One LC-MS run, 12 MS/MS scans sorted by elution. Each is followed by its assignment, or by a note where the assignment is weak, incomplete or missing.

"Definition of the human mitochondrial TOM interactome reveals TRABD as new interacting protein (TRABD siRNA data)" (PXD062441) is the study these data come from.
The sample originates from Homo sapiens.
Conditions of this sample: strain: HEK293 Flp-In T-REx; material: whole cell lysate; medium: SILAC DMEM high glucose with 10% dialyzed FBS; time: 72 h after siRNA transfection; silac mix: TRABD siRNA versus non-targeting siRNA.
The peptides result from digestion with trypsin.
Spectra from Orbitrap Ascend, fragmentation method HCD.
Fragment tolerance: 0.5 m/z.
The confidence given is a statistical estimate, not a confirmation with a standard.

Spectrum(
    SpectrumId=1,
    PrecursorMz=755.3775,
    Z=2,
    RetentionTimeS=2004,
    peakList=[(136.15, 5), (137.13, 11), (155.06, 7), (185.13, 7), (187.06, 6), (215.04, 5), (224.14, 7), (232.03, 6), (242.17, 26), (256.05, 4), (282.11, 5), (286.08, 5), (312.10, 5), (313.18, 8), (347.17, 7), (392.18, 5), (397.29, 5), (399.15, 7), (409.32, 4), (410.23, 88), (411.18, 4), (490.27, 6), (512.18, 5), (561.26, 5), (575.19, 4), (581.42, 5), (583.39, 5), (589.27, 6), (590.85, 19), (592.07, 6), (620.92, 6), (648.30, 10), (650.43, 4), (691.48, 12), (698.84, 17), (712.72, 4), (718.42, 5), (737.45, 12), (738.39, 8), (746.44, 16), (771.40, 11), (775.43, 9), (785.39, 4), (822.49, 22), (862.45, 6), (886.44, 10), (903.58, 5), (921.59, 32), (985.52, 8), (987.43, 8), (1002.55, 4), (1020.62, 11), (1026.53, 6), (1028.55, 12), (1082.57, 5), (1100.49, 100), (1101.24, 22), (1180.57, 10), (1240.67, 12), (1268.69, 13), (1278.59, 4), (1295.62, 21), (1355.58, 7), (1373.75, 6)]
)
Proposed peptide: LTDC(cam)VVMR(+10)DPASK(+8) - confident, 99%
Calculated mass: 1508.7446 Da; From protein: Heterogeneous nuclear ribonucleoproteins A2/B1 (HNRNPA2B1, P22626); Species: Homo sapiens; Order not shown by the fragments: none
Assigned peaks: y1-H2O = 137.13, y1 = 155.06, a2 = 187.06, b2 = 215.04, y2-H2O = 224.14, y2 = 242.17, b3-H2O = 312.10, y3 = 313.18, y4-H2O = 392.18, y4 = 410.23, y4 M+1 = 411.18, b4 = 490.27, a5 = 561.26, b5 = 589.27, y10++ = 590.85, y11++ = 648.30, y6 = 691.48, y12++ = 698.84, precursor-H2O++ = 746.44, y7 = 822.49, y8-H2O = 903.58, y8 = 921.59, b8 = 985.52, y9-H2O = 1002.55, y9 = 1020.62, b9-H2O = 1082.57, b9 = 1100.49, y10 = 1180.57, a11 = 1240.67, b11 = 1268.69, y11-NH3 = 1278.59, y11 = 1295.62, b12 = 1355.58

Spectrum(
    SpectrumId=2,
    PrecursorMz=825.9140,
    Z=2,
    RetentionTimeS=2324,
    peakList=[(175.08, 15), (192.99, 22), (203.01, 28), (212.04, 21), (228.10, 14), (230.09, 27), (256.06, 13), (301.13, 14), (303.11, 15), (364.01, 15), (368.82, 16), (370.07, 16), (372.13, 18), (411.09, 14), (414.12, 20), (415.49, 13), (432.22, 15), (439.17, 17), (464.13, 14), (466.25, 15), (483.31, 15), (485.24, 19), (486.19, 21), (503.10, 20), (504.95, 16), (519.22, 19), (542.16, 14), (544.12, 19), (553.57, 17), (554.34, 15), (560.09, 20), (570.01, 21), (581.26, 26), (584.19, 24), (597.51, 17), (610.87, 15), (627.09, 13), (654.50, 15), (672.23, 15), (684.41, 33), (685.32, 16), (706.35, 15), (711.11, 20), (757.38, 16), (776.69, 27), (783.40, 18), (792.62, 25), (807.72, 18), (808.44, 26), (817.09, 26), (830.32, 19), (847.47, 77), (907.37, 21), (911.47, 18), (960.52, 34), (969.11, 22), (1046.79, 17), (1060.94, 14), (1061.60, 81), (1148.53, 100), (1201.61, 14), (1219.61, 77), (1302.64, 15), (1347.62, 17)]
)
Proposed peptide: MATQASTLYSNNITK(+8) - confident, 99%
Calculated mass: 1649.8174 Da; From protein: NAD(P) transhydrogenase, mitochondrial (NNT, Q13423); Species: Homo sapiens; Order not shown by the fragments: M1-A2, S10-N11, N12-I13, T14-K15
Assigned peaks: a2 = 175.08, b2 = 203.01, y2 = 256.06, b4-H2O = 414.12, b4 = 432.22, y4-NH3 = 466.25, y4 = 483.31, b5-H2O = 485.24, b5-NH3 = 486.19, b5 = 503.10, y6 = 684.41, y6 M+1 = 685.32, precursor-H2O++ = 817.09, y7 = 847.47, y8 = 960.52, y9 = 1061.60, y10 = 1148.53, y11-H2O = 1201.61, y11 = 1219.61, y12 = 1347.62

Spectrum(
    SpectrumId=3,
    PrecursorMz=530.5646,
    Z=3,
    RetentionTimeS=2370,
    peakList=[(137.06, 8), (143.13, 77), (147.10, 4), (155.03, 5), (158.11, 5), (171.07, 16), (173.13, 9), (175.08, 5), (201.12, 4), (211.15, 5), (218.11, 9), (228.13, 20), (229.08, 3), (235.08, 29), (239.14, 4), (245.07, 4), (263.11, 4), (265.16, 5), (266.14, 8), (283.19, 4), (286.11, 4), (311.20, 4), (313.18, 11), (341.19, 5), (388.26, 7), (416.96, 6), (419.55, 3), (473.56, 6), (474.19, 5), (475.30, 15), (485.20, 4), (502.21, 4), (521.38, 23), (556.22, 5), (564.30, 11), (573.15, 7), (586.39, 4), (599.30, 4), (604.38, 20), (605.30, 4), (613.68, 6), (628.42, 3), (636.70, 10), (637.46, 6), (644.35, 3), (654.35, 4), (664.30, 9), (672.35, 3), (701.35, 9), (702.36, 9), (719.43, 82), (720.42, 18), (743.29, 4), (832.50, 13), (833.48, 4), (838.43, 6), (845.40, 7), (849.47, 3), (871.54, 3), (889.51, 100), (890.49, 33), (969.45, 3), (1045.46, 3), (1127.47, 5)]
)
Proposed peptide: DFTVSAMHGDMDQK(+8) - confident, 99%
Calculated mass: 1588.6741 Da; From protein: Eukaryotic initiation factor 4A-I (EIF4A1, P60842); Species: Homo sapiens; Order not shown by the fragments: D1-F2, S5-A6, D10-D12
Assigned peaks: y1 = 155.03, a2 = 235.08, b2-H2O = 245.07, b2 = 263.11, y2-NH3 = 266.14, y2 = 283.19, y8++ = 485.20, y10++ = 564.30, y11++ = 613.68, y5 = 644.35, b12++ = 654.35, y12++ = 664.30, y6 = 701.35, y7 = 838.43, b8 = 889.51, b8 M+1 = 890.49, y8 = 969.45, y10 = 1127.47

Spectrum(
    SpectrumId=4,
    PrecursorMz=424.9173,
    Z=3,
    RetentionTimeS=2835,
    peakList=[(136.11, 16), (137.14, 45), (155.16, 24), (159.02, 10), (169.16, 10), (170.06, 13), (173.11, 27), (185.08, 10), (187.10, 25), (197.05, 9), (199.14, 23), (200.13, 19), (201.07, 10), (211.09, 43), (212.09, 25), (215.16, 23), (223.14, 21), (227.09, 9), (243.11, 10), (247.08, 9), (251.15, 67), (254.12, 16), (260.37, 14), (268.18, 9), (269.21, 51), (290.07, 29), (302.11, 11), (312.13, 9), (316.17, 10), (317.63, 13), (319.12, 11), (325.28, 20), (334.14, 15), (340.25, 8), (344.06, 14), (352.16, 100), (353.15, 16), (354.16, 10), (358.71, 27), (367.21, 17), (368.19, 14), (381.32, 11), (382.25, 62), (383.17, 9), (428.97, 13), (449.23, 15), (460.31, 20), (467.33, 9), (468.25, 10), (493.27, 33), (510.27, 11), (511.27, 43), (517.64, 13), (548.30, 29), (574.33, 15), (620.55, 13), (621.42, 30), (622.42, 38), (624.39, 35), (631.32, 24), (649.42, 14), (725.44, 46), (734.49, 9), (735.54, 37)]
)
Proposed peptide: HLTPVTLELGGK(+8) - confident, 99%
Calculated mass: 1271.7329 Da; Order not shown by the fragments: H1-L2
Assigned peaks: y1-H2O = 137.14, y1 = 155.16, a2 = 223.14, b2 = 251.15, y3 = 269.21, b6++ = 325.28, b3-H2O = 334.14, b3 = 352.16, b3 M+1 = 353.15, y4 = 382.25, y4 M+1 = 383.17, b4 = 449.23, y5 = 511.27, b5 = 548.30, y6 = 624.39, b6-H2O = 631.32, b6 = 649.42, y7 = 725.44

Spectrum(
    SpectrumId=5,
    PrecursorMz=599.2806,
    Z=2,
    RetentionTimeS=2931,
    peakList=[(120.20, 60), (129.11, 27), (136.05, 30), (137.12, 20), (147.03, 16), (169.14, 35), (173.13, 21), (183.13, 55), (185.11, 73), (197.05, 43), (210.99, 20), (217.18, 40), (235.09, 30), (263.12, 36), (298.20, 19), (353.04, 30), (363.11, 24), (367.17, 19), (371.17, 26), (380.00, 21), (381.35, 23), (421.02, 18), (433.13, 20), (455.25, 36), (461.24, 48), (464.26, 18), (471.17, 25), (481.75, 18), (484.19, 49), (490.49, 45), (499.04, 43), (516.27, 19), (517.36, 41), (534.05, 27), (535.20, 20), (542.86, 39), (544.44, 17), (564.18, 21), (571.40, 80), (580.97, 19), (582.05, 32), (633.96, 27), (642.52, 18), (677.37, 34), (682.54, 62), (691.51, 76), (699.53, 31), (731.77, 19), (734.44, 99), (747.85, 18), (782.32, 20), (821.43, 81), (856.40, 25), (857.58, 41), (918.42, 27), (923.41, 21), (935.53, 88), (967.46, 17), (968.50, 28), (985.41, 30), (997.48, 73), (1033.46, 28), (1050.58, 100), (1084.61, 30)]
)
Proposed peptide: FDNSYSLWR(+10) - confident, 99%
Calculated mass: 1196.5490 Da; From protein: Golgi resident protein GCP60 (ACBD3, Q9H3P7); Species: Homo sapiens; Order not shown by the fragments: none
Assigned peaks: immonium Y = 136.05, y1 = 185.11, a2 = 235.09, b2 = 263.12, y2 = 371.17, b4 = 464.26, y3 = 484.19, y4 = 571.40, y5 = 734.44, y6 = 821.43, y7-NH3 = 918.42, y7 = 935.53, y8-NH3 = 1033.46, y8 = 1050.58

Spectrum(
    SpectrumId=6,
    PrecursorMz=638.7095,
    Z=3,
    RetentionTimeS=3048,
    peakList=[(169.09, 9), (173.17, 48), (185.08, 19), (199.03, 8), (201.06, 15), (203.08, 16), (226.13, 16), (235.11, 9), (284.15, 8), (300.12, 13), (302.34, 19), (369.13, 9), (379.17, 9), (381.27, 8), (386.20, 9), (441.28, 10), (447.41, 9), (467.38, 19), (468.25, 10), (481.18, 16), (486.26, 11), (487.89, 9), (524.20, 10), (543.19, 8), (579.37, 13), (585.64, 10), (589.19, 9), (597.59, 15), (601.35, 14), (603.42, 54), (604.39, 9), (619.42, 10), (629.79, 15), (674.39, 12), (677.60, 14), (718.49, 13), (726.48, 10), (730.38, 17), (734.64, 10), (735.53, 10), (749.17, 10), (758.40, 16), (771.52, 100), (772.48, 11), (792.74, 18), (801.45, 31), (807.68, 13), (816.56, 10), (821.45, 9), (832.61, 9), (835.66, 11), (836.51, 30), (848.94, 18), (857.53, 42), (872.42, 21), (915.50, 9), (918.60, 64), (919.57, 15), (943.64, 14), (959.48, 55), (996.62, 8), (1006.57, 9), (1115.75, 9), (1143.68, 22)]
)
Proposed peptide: SIVIR(+10)PLEPQPAPHLAR(+10) - confident, 99%
Calculated mass: 1913.1114 Da; From protein: 116 kDa U5 small nuclear ribonucleoprotein component (EFTUD2, Q15029); Species: Homo sapiens; Order not shown by the fragments: S1-I2, I4-R5, P6-E8, P9-Q10, P13-H14, L15-A16
Assigned peaks: a2 = 173.17, y1 = 185.08, b2 = 201.06, b3 = 300.12, y5++ = 302.34, y3 = 369.13, b5 = 579.37, y5 = 603.42, y5 M+1 = 604.39, y6 = 674.39, y7 = 771.52, y7 M+1 = 772.48, y15++ = 857.53, b8 = 918.60, b8 M+1 = 919.57, y9 = 996.62, b10 = 1143.68

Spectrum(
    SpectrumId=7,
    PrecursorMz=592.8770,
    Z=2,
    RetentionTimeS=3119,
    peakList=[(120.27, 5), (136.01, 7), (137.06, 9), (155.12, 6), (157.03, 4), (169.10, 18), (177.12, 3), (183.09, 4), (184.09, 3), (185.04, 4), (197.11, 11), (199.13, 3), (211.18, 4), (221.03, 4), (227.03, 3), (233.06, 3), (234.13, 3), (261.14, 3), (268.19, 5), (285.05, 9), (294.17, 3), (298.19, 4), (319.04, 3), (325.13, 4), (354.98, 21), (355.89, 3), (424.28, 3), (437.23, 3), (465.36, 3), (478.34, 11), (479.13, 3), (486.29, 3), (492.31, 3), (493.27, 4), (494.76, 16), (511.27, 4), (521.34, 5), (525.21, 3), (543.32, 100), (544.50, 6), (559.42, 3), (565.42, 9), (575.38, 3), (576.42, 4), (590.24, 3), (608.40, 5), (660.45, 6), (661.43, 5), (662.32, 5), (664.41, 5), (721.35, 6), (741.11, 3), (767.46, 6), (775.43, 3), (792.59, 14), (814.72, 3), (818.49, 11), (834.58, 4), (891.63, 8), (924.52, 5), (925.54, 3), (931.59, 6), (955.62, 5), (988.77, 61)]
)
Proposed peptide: VPPVQVSPLIK(+8) - confident, 99%
Calculated mass: 1183.7420 Da; From protein: ATP synthase F(0) complex subunit e, mitochondrial (ATP5ME, P56385); Species: Homo sapiens; Order not shown by the fragments: P8-L9
Assigned peaks: y1-H2O = 137.06, y1 = 155.12, a2 = 169.10, b2 = 197.11, y2 = 268.19, b3 = 294.17, y4 = 478.34, y9++ = 494.76, b5 = 521.34, y10++ = 543.32, y5 = 565.42, y6 = 664.41, y7 = 792.59, y8 = 891.63, y9 = 988.77

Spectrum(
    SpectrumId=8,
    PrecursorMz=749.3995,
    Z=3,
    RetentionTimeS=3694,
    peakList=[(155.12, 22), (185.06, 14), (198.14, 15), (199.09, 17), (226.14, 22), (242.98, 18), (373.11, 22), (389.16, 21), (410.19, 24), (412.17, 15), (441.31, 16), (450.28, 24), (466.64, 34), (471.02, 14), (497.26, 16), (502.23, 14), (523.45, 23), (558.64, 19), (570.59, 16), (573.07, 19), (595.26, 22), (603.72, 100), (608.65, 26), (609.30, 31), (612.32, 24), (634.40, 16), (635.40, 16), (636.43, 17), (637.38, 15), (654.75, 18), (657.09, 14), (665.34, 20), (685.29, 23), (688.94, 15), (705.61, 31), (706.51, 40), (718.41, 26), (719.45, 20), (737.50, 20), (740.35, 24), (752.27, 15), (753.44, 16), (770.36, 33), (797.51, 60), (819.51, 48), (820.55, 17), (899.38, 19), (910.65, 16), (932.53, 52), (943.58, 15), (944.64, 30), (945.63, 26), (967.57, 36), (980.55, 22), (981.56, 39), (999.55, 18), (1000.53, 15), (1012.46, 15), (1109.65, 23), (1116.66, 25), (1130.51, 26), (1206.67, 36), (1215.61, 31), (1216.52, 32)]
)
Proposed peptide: LIHEPSAALLAYGIGQDSPTGK(+8) - confident, 99%
Calculated mass: 2245.1834 Da; From protein: Heat shock 70 kDa protein 14 (HSPA14, Q0VDF9); Species: Homo sapiens; Order not shown by the fragments: L1-A8, Y12-I14, P19-G21
Assigned peaks: y1 = 155.12, y4 = 410.19, b9++ = 466.64, y5 = 497.26, b10++ = 523.45, y6-NH3 = 595.26, y6 = 612.32, y7 = 740.35, y8 = 797.51, b8 = 819.51, b8 M+1 = 820.55, y9 or b18-NH3++ = 910.65, b9 = 932.53, y10 or b19++ = 967.57, b11 = 1116.66, y11 = 1130.51

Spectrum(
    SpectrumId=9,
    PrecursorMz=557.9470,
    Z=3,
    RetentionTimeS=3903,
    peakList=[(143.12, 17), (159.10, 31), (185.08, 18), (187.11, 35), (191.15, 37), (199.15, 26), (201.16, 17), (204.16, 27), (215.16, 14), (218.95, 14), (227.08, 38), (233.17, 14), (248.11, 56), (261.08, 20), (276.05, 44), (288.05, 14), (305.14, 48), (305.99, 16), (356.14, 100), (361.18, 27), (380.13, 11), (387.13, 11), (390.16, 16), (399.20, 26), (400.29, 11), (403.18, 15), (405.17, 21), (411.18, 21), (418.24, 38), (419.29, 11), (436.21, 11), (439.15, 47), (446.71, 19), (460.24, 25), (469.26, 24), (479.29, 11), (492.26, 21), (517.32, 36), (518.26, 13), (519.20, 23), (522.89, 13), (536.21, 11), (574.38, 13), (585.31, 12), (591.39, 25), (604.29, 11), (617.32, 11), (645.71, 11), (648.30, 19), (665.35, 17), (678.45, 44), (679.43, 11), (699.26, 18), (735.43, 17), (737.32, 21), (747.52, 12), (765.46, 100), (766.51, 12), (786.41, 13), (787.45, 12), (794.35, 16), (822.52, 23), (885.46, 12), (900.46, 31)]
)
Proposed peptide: (cam)-AFYPEEISSMVLTK - leaning, 75%
Assigned peaks: y2 = 248.11, b2 = 276.05, y3 = 361.18, a3 = 411.18, b3 = 439.15, y4 = 460.24, b4 = 536.21, y5 = 591.39, y11++ = 617.32, y6 = 678.45, y6 M+1 = 679.43, y7 = 765.46, y7 M+1 = 766.51, b6 = 794.35

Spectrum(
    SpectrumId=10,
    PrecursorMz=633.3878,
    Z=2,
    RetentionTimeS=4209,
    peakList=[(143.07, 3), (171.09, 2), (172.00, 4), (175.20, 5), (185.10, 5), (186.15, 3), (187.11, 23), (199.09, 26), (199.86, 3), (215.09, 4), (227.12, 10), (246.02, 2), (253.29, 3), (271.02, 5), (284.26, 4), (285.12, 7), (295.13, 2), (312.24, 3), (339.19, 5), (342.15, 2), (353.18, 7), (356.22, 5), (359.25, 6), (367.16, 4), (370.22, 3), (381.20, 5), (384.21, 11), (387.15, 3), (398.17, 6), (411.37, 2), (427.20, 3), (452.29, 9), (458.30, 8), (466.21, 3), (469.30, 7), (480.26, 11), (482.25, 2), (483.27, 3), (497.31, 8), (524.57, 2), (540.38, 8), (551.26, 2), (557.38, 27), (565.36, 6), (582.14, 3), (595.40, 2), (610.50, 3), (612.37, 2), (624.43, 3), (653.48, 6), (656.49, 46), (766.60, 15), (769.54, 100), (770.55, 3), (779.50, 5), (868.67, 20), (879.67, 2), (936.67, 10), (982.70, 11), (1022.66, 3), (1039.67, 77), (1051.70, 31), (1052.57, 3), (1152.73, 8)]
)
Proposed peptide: TIDGILLLIER(+10) - confident, 99%
Calculated mass: 1264.7630 Da; Order not shown by the fragments: T1-I2, I9-E10
Assigned peaks: y1 = 185.10, a2 = 187.11, b2 = 215.09, b3-H2O = 312.24, a4 = 359.25, y6++ = 384.21, b4 = 387.15, y3 = 427.20, b5-H2O = 482.25, y4 = 540.38, b6-H2O = 595.40, precursor-H2O++ = 624.43, y5 = 653.48, y6 = 766.60, y7 = 879.67, y8 = 936.67, y9 = 1051.70, y9 M+1 = 1052.57

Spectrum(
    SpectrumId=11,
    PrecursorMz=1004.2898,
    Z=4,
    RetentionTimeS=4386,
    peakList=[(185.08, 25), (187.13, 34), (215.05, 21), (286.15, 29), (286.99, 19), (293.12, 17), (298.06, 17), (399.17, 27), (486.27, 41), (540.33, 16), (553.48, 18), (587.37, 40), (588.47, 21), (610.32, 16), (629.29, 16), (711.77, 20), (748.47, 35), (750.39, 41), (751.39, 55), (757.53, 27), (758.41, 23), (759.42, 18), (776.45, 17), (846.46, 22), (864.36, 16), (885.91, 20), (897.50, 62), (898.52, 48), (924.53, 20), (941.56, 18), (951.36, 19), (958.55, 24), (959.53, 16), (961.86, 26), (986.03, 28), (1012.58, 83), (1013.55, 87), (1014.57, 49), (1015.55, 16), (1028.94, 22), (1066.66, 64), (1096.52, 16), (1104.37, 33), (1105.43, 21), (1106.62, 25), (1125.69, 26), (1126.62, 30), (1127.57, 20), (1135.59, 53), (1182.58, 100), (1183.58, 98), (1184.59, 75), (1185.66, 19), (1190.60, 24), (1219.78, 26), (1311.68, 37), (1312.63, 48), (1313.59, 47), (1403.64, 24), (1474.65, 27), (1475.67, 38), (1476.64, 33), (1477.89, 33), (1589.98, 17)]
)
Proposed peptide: DGNASGTTLLEALDC(cam)ILPPTR(+10)PTDK(+8)PLR(+10)LPLQDVYK(+8) - tentative, 60%
Assigned peaks: y3-H2O = 399.17, y12++ = 748.47, y19+++ = 757.53, b25+++ = 885.91, y23+++ = 924.53, y25+++ = 986.03, y26+++ = 1028.94, y27+++ = 1066.66, y28+++ = 1104.37, y19-H2O++ = 1126.62, y19++ = 1135.59, y32+++ = 1219.78

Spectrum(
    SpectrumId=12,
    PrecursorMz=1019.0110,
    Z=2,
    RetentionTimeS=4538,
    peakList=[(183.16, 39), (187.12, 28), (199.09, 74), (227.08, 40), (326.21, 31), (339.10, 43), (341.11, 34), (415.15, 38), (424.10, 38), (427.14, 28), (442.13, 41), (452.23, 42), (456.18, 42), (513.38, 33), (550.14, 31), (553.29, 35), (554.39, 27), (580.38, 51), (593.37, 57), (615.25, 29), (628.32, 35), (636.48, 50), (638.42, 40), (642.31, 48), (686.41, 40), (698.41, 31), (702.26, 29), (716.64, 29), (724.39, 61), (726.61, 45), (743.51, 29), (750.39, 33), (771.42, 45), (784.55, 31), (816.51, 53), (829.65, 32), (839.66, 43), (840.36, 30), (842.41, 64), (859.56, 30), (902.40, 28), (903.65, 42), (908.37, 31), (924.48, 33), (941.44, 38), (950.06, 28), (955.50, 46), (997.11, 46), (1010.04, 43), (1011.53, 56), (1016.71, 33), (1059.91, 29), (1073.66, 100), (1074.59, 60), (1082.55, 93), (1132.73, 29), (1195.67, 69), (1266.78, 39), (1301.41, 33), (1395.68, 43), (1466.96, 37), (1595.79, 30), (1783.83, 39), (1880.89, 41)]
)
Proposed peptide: (cam)-VPSTEAEALASSLMGLFEK - fairly confident, 90%
Calculated mass: 2036.0136 Da; From protein: Rab GDP dissociation inhibitor beta (GDI2, P50395); Species: Homo sapiens; Order not shown by the fragments: S12-L13, G15-K19
Assigned peaks: b3 = 341.11, b4 = 442.13, b5-H2O = 553.29, y5 = 593.37, b6 = 642.31, y13++ = 698.41, y6 = 724.39, a7 = 743.51, b7 = 771.42, b8 = 842.41, y8 = 924.48, y18++ = 941.44, b9 = 955.50, precursor-H2O++ = 1010.04, y9 = 1011.53, y10 = 1082.55, y11 = 1195.67, y12 = 1266.78, y13 = 1395.68, y14 = 1466.96, y15 = 1595.79, y17 = 1783.83, y18 = 1880.89